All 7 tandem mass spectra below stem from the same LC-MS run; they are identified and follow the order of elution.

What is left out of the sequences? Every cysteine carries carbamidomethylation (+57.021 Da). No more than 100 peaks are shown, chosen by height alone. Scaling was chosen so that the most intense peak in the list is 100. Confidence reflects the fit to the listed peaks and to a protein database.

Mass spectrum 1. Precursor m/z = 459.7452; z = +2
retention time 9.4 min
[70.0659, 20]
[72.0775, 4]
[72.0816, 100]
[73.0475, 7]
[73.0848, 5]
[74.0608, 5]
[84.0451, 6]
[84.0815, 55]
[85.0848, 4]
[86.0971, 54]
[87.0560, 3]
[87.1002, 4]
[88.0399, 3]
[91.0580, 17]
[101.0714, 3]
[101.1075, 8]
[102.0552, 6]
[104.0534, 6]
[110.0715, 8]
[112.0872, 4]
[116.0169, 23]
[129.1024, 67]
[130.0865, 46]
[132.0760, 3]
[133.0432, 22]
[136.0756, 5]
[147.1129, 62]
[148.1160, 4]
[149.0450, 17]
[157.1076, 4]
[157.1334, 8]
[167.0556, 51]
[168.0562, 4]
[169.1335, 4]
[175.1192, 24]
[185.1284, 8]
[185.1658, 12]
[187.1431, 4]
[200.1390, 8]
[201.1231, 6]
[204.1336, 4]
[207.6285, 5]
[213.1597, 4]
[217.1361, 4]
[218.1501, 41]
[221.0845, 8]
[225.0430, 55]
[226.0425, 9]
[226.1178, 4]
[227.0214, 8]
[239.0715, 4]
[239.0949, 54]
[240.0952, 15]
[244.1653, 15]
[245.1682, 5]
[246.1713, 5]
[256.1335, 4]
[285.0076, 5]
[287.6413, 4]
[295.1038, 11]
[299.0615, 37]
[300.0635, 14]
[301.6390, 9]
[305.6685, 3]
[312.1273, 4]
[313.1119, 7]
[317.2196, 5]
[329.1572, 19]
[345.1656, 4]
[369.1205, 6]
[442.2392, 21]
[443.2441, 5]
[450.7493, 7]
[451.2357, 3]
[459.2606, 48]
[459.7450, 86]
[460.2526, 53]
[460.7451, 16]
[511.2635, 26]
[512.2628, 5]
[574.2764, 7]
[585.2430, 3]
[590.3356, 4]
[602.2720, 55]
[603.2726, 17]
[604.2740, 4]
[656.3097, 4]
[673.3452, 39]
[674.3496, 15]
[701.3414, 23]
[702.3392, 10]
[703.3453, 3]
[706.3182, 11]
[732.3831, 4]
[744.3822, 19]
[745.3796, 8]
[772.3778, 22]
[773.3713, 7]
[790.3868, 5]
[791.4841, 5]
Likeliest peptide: RGDLCVAK
Confidence in the match: very strong
Precursor mass error: +0.6 ppm | Share of listed intensity explained: 54% | Cleavages seen: 5 of 7
Marked peaks:
72.0816 immonium V
459.7450 parent 2+
129.1024 y1-H2O
147.1129 y1
84.0815 immonium K-NH3
602.2720 b5
86.0971 immonium L/I
130.0865 y1-NH3
218.1501 y2
673.3452 a6
701.3414 b6
133.0432 immonium C(cam)
772.3778 b7
442.2392 b4
329.1572 b3
744.3822 a7
603.2726 b5 iso1
674.3496 a6 iso1
702.3392 b6 iso1
301.6390 b5 2+
101.1075 immonium K
200.1390 y2-H2O
745.3796 a7 iso1
574.2764 a5
201.1231 y2-NH3
443.2441 b4 iso1
317.2196 y3
73.0848 immonium V iso1
590.3356 y5
112.0872 immonium R-NH3
148.1160 y1 iso1
85.0848 immonium K-NH3 iso1
604.2740 b5 iso2
312.1273 b3-NH3
87.1002 immonium L/I iso1
451.2357 parent-NH3 2+
703.3453 b6 iso2
88.0399 immonium D
585.2430 b5-NH3

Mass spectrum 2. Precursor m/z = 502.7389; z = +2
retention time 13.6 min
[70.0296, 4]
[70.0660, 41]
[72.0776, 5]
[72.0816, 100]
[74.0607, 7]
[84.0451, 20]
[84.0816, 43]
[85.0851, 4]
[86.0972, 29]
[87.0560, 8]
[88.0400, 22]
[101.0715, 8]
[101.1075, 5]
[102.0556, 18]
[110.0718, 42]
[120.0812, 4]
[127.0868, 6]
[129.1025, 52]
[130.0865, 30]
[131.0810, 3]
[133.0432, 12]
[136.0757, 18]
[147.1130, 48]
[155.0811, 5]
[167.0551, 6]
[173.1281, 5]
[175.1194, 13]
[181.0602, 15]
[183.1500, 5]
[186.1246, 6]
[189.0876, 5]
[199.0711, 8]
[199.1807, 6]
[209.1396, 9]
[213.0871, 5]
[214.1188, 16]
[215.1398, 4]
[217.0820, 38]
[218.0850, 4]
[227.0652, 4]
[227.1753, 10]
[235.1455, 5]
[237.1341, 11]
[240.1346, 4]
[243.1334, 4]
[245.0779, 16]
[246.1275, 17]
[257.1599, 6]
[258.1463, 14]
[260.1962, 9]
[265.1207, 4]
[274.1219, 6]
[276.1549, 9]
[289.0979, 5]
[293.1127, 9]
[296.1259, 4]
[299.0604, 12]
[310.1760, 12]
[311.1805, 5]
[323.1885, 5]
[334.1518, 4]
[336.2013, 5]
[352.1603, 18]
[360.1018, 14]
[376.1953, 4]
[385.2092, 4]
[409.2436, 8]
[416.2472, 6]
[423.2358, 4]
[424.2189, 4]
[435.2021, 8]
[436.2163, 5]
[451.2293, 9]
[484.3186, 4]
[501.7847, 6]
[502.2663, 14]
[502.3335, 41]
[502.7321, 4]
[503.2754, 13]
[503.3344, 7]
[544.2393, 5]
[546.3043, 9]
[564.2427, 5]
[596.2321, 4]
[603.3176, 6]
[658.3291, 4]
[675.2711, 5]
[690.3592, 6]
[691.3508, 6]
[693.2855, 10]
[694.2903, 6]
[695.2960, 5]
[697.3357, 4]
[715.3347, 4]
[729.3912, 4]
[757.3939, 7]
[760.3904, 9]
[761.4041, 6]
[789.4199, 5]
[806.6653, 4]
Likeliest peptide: DEDVHVYK
Confidence in the match: very strong
Precursor mass error: +2.2 ppm | Share of listed intensity explained: 50% | Cleavages seen: 6 of 7
Marked peaks:
72.0816 immonium V
129.1025 y1-H2O
147.1130 y1
84.0816 immonium K-NH3
110.0718 immonium H
217.0820 a2
130.0865 y1-NH3
88.0400 a1
84.0451 immonium E-H2O
102.0556 immonium E
136.0757 immonium Y
352.1603 internal DVH
245.0779 b2
360.1018 b3
310.1760 y2
760.3904 y6
451.2293 internal DVHV
546.3043 y4
409.2436 y3
323.1885 y5 2+
436.2163 y7-H2O 2+
101.1075 immonium K
336.2013 internal VHV
311.1805 y2 iso1
596.2321 b5
218.0850 a2 iso1
227.0652 b2-H2O
85.0851 immonium K-NH3 iso1

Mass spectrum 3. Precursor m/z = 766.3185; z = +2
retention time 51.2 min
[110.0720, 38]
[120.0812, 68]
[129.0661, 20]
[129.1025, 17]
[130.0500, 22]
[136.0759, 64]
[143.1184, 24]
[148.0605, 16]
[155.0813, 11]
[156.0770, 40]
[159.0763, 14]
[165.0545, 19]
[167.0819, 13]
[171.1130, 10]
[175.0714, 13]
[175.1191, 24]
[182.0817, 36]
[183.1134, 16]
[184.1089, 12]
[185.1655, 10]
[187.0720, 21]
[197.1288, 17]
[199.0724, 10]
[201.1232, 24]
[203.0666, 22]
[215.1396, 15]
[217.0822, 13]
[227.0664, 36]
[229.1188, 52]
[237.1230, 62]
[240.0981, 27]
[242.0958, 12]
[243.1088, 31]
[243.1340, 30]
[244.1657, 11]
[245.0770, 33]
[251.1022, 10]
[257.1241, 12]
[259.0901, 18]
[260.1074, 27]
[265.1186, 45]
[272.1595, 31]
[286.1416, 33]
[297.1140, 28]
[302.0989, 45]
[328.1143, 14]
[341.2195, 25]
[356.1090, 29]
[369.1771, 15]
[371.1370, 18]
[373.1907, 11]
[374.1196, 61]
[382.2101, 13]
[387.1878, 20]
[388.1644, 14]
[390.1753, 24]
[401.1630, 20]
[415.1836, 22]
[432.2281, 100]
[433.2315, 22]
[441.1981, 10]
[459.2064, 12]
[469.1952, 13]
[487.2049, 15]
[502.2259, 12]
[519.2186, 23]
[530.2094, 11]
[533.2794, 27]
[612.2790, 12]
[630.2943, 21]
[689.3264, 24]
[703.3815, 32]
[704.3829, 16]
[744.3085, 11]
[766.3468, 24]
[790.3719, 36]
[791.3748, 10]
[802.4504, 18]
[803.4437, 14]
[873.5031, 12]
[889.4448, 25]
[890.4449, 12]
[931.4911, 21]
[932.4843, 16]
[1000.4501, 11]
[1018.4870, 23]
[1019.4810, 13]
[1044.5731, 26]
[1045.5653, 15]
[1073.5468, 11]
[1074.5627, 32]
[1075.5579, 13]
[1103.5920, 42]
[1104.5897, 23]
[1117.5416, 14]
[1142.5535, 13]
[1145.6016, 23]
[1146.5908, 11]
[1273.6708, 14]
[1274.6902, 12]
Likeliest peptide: QMIEQMQQMSDY
Confidence in the match: strong
Precursor mass error: +4.7 ppm | Share of listed intensity explained: 8% | Cleavages seen: 4 of 11
Marked peaks:
136.0759 immonium Y
182.0817 y1
260.1074 b2
630.2943 b5
612.2790 b5-H2O
242.0958 b2-H2O
744.3085 b6-NH3
373.1907 b3
Apparently also in the isolation window: IDGEVEVTGIEFSH (2+), giving y1 156.0770, b2 229.1188, y2 243.1088, b3 286.1416, y3 390.1753, b4 415.1836, y4 519.2186, y6 689.3264, y7 790.3719, y8 889.4448, y9 1018.4870

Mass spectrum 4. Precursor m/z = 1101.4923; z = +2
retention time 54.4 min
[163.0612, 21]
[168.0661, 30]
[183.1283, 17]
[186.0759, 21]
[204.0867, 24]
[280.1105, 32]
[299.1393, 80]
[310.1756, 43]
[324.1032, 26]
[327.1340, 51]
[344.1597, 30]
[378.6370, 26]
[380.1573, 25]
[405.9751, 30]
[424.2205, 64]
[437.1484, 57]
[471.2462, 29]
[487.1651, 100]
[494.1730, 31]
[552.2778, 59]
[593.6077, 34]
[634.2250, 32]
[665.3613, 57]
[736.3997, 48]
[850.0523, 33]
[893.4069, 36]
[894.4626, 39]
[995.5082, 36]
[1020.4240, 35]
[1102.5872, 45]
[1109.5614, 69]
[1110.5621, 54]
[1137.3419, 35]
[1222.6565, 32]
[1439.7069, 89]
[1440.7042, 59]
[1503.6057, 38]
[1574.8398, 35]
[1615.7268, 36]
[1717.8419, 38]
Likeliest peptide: YYCFEGCLNTGTALQNYK
Confidence in the match: very strong
Precursor mass error: +6.5 ppm | Share of listed intensity explained: 61% | Cleavages seen: 13 of 17
Marked peaks:
487.1651 b3
1439.7069 y13
299.1393 a2
1109.5614 y10
424.2205 y3
552.2778 y4
1440.7042 y13 iso1
437.1484 internal CFE
665.3613 y5
1110.5621 y10 iso1
327.1340 b2
736.3997 y6
310.1756 y2
894.4626 y8
995.5082 y9
634.2250 b4
1222.6565 y11
494.1730 internal CFEG
324.1032 internal YC

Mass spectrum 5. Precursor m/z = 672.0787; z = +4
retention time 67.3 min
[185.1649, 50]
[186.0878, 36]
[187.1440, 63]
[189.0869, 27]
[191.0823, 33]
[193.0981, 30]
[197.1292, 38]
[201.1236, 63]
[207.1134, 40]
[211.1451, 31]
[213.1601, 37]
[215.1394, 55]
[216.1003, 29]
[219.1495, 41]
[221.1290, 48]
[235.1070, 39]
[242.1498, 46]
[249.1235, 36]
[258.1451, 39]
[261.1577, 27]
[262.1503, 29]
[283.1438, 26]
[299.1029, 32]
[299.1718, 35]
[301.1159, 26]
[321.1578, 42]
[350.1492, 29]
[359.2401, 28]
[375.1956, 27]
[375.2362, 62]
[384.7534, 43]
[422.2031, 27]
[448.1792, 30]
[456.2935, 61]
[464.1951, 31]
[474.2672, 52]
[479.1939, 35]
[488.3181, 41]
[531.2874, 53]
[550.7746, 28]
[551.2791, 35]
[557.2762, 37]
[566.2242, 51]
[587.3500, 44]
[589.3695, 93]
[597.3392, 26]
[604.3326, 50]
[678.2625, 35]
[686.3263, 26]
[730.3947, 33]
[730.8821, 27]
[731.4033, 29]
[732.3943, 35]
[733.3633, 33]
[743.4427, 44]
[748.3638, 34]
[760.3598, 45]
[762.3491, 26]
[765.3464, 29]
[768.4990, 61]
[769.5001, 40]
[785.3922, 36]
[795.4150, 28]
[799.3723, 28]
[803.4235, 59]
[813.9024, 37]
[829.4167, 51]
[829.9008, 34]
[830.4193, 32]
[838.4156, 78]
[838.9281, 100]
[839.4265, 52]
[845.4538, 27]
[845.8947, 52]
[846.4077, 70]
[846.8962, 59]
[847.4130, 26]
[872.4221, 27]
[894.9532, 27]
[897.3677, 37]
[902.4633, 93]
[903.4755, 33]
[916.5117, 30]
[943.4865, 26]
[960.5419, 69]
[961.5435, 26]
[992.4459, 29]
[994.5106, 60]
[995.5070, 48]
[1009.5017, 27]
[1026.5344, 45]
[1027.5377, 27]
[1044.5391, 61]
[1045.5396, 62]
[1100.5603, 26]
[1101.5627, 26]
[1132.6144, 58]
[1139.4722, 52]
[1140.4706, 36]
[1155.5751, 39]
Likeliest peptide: GAGYTFGQDISETFNHSNGLTLISR
Confidence in the match: very strong
Precursor mass error: +1.0 ppm | Share of listed intensity explained: 16% | Cleavages seen: 10 of 24
Marked peaks:
589.3695 y5
838.4156 y15 2+
960.5419 y9
375.2362 y3
829.4167 y15-H2O 2+
488.3181 y4
897.3677 b9
186.0878 b3
829.9008 y15-NH3 2+
730.3947 y13 2+
992.4459 b19 2+
262.1503 y2
961.5435 y9 iso1
943.4865 y17-H2O 2+

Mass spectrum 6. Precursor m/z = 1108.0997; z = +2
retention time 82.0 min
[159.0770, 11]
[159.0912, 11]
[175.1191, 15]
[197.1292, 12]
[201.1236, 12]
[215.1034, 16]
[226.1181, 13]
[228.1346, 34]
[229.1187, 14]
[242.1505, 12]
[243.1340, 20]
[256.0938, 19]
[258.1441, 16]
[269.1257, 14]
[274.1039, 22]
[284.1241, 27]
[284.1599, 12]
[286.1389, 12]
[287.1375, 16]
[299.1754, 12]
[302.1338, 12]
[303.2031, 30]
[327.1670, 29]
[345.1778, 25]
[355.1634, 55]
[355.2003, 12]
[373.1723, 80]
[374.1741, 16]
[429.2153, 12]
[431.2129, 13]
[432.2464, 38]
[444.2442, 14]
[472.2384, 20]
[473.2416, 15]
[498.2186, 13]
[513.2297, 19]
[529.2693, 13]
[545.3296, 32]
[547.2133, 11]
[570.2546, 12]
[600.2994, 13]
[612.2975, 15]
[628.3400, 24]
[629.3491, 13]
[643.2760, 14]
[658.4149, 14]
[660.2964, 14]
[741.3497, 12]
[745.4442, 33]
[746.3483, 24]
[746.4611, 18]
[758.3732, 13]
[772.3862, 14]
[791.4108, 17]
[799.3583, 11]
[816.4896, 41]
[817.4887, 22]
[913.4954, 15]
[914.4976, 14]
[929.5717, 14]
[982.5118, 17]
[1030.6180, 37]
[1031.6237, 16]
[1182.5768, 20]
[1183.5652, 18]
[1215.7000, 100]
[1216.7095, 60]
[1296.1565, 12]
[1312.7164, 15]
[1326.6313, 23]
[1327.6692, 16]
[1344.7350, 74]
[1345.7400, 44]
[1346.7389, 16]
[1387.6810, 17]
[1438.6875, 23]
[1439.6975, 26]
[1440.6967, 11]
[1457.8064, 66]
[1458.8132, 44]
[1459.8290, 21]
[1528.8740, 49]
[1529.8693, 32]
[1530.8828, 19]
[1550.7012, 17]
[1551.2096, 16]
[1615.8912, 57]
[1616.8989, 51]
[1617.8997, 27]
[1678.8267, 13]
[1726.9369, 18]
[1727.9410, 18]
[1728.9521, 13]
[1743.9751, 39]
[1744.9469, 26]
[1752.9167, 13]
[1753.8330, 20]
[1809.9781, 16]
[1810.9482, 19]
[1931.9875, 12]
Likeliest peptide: VDSAVQSALEGQTLASLLEGVK
Confidence in the match: very strong
Precursor mass error: +4.7 ppm | Share of listed intensity explained: 66% | Cleavages seen: 17 of 21
Marked peaks:
1215.7000 y12
373.1723 b4
1344.7350 y13
1457.8064 y14
1216.7095 y12 iso1
1615.8912 y16
355.1634 b4-H2O
1616.8989 y16 iso1
1528.8740 y15
1345.7400 y13 iso1
1458.8132 y14 iso1
816.4896 y8
1743.9751 y17
432.2464 y4
1030.6180 y10
228.1346 internal VQ
745.4442 y7
545.3296 y5
1529.8693 y15 iso1
303.2031 y3
284.1241 b3-H2O
1617.8997 y16 iso2
345.1778 a4
274.1039 internal DSA
817.4887 y8 iso1
1459.8290 y14 iso2
472.2384 b5
243.1340 internal LE
256.0938 internal DSA-H2O
1530.8828 y15 iso2
1726.9369 y17-NH3
1727.9410 y17-NH3 iso1
287.1375 internal QSA
215.1034 b2
374.1741 b4 iso1
258.1441 internal SAV
1031.6237 y10 iso1
1346.7389 y13 iso2
913.4954 y18-NH3 2+
658.4149 y6
929.5717 y9
269.1257 internal QSA-H2O
444.2442 a5
600.2994 b6
758.3732 b8
1728.9521 y17-NH3 iso2
286.1389 internal EGV
302.1338 b3
201.1236 internal SL
741.3497 b8-NH3
159.0770 internal SA

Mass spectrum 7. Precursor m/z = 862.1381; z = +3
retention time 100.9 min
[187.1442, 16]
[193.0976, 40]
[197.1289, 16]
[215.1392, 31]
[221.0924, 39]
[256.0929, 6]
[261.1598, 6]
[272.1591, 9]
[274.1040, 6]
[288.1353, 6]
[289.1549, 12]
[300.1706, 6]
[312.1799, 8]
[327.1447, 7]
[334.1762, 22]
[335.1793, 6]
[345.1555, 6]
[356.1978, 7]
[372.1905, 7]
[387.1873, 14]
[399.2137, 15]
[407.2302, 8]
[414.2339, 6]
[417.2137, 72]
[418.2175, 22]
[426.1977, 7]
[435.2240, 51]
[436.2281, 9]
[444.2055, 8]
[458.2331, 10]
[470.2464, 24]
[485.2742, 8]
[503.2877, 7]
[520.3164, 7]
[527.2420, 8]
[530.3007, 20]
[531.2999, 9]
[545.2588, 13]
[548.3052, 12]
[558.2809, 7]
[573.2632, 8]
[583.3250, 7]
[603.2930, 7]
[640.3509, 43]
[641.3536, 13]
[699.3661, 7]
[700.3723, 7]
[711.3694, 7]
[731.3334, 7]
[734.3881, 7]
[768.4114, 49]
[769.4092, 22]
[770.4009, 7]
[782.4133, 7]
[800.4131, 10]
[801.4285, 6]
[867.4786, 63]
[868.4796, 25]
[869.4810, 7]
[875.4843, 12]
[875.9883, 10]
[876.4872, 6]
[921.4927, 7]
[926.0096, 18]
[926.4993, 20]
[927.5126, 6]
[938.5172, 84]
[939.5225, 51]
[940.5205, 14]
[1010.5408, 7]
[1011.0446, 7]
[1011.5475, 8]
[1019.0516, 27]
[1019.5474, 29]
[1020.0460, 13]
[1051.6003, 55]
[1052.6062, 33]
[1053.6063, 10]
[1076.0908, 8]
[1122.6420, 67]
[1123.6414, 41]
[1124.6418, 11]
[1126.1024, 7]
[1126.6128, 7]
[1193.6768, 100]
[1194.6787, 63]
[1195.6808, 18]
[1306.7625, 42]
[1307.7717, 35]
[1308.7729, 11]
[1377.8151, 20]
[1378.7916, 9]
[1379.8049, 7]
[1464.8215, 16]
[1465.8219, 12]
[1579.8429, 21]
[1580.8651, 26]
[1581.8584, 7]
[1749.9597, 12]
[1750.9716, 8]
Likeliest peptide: GYITLWTGIDSAIAALAVQGIASHR
Confidence in the match: very strong
Precursor mass error: +4.5 ppm | Share of listed intensity explained: 85% | Cleavages seen: 20 of 24
Marked peaks:
1193.6768 y12
938.5172 y9
417.2137 b4-H2O
1122.6420 y11
867.4786 y8
1194.6787 y12 iso1
1051.6003 y10
435.2240 b4
939.5225 y9 iso1
768.4114 y7
640.3509 y6
1306.7625 y13
1123.6414 y11 iso1
193.0976 a2
221.0924 b2
1307.7717 y13 iso1
1052.6062 y10 iso1
215.1392 internal IT
1019.5474 y20 2+ iso1
1019.0516 y20 2+
868.4796 y8 iso1
470.2464 y4
418.2175 b4-H2O iso1
769.4092 y7 iso1
334.1762 b3
1579.8429 y16
530.3007 b5-H2O
926.0096 y19 2+
1195.6808 y12 iso2
187.1442 internal IT-CO
1464.8215 y15
197.1289 internal IT-H2O
399.2137 y3
387.1873 internal TGID
940.5205 y9 iso2
1020.0460 y20 2+ iso2
641.3536 y6 iso1
875.4843 y18 2+
1465.8219 y15 iso1
548.3052 b5
1749.9597 y18
1308.7729 y13 iso2
1124.6418 y11 iso2
875.9883 y18 2+ iso1
1053.6063 y10 iso2
272.1591 internal TGI
436.2281 b4 iso1
531.2999 b5-H2O iso1
1750.9716 y18 iso1
312.1799 y2
407.2302 a4
1011.5475 y20-NH3 2+ iso2
583.3250 y5
520.3164 a5
1126.6128 y22 2+ iso1
869.4810 y8 iso2
327.1447 internal WTG-H2O
1010.5408 y20-NH3 2+
1011.0446 y20-NH3 2+ iso1
1126.1024 y22 2+
734.3881 b6
921.4927 y9-NH3
288.1353 internal WT
300.1706 internal LW
274.1040 internal DSA
335.1793 b3 iso1
876.4872 y18 2+ iso2
256.0929 internal DSA-H2O
345.1555 internal WTG

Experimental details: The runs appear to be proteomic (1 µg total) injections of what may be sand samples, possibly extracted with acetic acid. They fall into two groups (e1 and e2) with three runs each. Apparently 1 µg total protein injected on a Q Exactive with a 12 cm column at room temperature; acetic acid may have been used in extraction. The protease used was trypsin. How were the ions fragmented? By HCD.